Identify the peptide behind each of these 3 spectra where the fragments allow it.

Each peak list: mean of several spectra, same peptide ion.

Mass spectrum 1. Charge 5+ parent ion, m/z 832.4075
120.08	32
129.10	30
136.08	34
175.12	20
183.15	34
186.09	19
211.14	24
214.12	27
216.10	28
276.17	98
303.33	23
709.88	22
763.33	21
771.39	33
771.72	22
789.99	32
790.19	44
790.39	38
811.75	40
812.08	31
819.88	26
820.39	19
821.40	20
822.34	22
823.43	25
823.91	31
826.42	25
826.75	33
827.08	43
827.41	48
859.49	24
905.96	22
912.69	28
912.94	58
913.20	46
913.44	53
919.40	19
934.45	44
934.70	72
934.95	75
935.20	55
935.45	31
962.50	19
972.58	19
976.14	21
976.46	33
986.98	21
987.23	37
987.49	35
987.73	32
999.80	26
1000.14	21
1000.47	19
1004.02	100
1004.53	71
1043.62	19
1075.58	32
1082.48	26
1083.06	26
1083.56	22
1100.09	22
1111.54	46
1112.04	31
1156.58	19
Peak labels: 175.12 -> y1 | 1004.53 -> y25^3 | 214.12 -> b2 | 822.34 -> b8 | 186.09 -> a2 | 120.08 -> imm. F
Candidates, best first:
1) VNPLSPVDLVIDHSVTVDRFGDDEAFEENVRLEM[Oxidation]ER: tentative, 60%

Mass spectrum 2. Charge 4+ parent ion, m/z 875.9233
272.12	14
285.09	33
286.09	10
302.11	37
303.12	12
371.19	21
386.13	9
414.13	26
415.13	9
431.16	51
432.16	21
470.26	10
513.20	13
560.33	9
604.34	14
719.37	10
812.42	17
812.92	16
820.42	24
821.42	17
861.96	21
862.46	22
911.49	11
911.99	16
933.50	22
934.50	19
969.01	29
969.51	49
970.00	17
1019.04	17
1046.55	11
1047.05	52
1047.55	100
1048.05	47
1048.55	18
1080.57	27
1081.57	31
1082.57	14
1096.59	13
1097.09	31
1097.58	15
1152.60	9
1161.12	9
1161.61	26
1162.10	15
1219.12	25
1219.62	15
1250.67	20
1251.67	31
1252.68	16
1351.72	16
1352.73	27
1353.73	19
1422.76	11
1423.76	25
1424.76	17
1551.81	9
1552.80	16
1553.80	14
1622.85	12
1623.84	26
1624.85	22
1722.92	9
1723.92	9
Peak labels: 933.50 -> y9
Candidates, best first:
1) VAVQYIEAWISGN[Deamidated]GC[Carbamidomethyl]VPIYGLM[Oxidation]EDAATAEISR: tentative, 55%

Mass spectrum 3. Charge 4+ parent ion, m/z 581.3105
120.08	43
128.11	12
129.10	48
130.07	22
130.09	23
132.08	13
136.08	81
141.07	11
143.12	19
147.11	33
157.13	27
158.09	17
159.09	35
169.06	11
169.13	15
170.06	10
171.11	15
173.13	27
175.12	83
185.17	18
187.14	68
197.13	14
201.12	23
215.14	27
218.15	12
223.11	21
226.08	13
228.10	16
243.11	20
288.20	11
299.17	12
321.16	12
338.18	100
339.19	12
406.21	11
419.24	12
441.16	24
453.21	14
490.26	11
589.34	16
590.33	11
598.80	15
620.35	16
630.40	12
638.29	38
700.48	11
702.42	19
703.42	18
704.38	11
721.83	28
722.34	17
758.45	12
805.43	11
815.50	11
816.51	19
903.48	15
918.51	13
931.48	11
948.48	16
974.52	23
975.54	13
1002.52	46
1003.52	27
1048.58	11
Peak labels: 175.12 -> y1 | 700.48 -> y6 | 758.45 -> y13^2 | 201.12 -> b2 | 157.13 -> y1-H2O | 948.48 -> y8-H2O | 173.13 -> a2 | 288.20 -> y2 or b3 | 136.08 -> imm. Y
Candidates, best first:
1) VTSYIGGEGHNLQEHSVILIR: good, 90%
Theoretical neutral mass: 2321.2128 Da
Order not shown by the fragments: V1-T2, S3-E8, G9-H15, S16-I20

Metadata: Sampled organism(s): Escherichia coli. Fragmented by HCD. Expect fragment mass errors of up to 0.5 m/z.